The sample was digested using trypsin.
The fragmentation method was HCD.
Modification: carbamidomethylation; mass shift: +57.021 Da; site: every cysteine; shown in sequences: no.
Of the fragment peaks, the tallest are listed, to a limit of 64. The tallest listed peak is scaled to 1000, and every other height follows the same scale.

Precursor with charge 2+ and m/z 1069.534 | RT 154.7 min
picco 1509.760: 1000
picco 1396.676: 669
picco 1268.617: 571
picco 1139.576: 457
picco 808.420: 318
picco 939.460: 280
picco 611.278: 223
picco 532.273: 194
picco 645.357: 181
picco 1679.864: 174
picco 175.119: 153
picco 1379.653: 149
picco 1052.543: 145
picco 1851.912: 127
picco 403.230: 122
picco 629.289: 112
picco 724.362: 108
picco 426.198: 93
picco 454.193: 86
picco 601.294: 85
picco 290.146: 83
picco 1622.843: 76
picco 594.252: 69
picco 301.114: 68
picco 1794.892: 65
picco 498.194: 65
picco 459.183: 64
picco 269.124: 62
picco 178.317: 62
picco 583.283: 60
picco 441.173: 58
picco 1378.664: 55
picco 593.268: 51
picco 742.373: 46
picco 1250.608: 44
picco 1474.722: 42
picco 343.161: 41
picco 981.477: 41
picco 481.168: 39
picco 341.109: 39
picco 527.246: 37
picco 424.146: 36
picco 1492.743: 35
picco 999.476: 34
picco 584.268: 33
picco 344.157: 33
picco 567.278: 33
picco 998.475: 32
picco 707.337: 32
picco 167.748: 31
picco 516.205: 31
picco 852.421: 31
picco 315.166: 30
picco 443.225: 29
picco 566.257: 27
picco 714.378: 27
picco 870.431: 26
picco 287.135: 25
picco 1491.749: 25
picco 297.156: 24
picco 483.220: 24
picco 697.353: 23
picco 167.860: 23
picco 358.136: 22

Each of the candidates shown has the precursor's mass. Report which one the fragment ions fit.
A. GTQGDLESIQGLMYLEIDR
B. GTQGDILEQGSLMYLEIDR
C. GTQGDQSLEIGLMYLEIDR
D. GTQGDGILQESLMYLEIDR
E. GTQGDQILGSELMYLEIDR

Result: D, GTQGDGILQESLMYLEIDR. Per candidate, the matched b and y ions number 14 for A, 16 for B, 14 for C, 24 for D and 16 for E.

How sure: 0.90
Annotation:
- 1509.760: y12
- 1396.676: y11
- 1268.617: y10
- 1139.576: y9
- 808.420: y6
- 939.460: y7
- 611.278: b7-H2O
- 532.273: y4
- 645.357: y5
- 1679.864: y14
- 175.119: y1
- 1379.653: y11-NH3
- 1052.543: y8
- 1851.912: y16
- 403.230: y3
- 629.289: b7
- 724.362: b8-H2O
- 601.294: a7
- 290.146: y2
- 1622.843: y13
- 301.114: int(QGD)
- 1794.892: y15
- 498.194: b6-H2O
- 459.183: b5
- 269.124: b3-H2O
- 441.173: b5-H2O
- 1378.664: y11-H2O
- 742.373: b8
- 1250.608: y10-H2O
- 343.161: int(GDGI)
- 1492.743: y12-NH3
- 999.476: b10
- 344.157: b4
- 516.205: b6
- 852.421: b9-H2O
- 714.378: a8
- 870.431: b9
- 287.135: b3
- 1491.749: y12-H2O
- 358.136: int(QGDG)